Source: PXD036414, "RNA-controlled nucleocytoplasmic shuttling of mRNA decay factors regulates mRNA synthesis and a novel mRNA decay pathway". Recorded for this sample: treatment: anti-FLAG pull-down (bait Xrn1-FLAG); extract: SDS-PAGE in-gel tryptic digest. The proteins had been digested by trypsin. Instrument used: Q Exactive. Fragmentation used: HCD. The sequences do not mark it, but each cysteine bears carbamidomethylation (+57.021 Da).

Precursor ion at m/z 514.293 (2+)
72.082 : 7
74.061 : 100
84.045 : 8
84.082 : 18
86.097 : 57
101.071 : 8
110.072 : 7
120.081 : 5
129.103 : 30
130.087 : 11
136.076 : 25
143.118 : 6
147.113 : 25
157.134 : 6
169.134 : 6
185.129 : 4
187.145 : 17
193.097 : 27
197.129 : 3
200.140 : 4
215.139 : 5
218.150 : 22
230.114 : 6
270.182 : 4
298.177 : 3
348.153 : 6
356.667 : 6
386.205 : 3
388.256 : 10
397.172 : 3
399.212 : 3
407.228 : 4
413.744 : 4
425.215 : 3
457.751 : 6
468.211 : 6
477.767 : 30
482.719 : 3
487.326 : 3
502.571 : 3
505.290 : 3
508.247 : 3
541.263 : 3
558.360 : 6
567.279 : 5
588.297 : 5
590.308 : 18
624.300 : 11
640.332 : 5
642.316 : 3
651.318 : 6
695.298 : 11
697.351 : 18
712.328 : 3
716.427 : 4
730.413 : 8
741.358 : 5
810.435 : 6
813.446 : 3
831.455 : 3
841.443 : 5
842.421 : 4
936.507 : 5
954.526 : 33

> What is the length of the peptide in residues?
Its length is 9 residues.

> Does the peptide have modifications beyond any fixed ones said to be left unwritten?
No, none.

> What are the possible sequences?
PVDQEKLAK
Conf.: secure

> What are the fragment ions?
imm V = 72.082 | imm E-H2O = 84.045 | imm K-NH3 = 84.082 | imm L/I = 86.097 | imm Q = 101.071 | y1-H2O = 129.103 | y1-NH3 = 130.087 | y1 = 147.113 | a2 = 169.134 | b2 = 197.129 | y2-H2O = 200.140 | y2 = 218.150 | int QEK = 386.205 | y7-H2O^2 = 407.228 | prec-H2O^2 = 505.290 | b6 = 697.351 | y6 = 716.427 | b7 = 810.435 | y7-H2O = 813.446 | y7 = 831.455

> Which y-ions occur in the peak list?
y1, y2, y6 and y7.